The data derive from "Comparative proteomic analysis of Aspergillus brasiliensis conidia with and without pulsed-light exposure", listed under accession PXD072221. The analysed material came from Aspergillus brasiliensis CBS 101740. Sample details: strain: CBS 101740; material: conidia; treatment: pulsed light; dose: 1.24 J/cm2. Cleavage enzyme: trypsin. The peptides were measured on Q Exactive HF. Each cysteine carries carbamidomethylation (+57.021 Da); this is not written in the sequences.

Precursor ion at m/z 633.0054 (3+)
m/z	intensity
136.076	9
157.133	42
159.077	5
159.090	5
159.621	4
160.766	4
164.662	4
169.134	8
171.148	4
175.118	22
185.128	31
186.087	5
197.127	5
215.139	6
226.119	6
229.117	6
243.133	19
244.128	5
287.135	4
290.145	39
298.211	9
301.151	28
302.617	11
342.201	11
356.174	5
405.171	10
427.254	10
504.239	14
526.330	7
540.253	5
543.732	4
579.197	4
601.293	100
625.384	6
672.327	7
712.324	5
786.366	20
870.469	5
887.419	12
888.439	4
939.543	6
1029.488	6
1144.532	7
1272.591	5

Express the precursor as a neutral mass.
1895.994 Da, which is the difference m/z − 1.00728 multiplied by 3.

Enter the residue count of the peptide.
18 residues.

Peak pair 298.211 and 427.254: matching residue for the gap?
Taking the difference yields 129.043, in agreement with glutamate (E), residue mass 129.043.

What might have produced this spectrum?
ALLEVVKDAATGQPVDDR (confidence 99%)

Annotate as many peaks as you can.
{"175.118": "y1", "290.145": "y2", "405.171": "y3", "504.239": "y4", "601.293": "y5", "301.151": "y5²⁺", "786.366": "y7", "887.419": "y8", "1029.488": "y10", "1144.532": "y11", "185.128": "b2", "298.211": "b3", "427.254": "b4", "526.330": "b5", "625.384": "b6", "939.543": "b9", "712.324": "y6-NH3", "356.174": "y6-H2O²⁺", "157.133": "a2", "159.077": "int TG", "169.134": "int PV-CO", "186.087": "int GQ", "197.127": "int PV", "215.139": "int LE-CO", "226.119": "int QP", "229.117": "int EV", "243.133": "int LE", "244.128": "int KD", "287.135": "int TGQ", "342.201": "int LEV"}

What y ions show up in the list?
y1, y2, y3, y4, y5, y7, y8, y10 and y11.

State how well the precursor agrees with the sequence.
The calculated m/z is 633.0057, so the error is -0.5 ppm.

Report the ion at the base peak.
The ion y5 gives the peak at m/z 601.293; it corresponds to the last 5 residues (PVDDR), charge 1+.

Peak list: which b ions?
b2, b3, b4, b5, b6 and b9.